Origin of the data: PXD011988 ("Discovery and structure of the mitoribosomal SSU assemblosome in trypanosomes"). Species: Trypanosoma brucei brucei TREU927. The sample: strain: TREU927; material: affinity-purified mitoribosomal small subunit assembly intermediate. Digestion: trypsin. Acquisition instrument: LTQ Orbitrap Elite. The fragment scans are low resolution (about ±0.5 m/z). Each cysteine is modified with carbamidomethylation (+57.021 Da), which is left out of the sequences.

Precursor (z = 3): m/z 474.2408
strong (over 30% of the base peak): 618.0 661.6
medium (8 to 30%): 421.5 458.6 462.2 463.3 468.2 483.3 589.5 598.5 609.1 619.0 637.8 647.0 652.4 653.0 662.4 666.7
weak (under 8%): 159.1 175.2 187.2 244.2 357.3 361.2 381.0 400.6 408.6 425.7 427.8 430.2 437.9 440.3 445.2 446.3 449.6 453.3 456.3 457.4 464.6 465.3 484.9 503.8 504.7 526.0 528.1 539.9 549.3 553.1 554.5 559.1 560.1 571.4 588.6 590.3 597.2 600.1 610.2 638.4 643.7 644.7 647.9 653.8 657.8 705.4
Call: unknown
Measured neutral mass: 1419.701 Da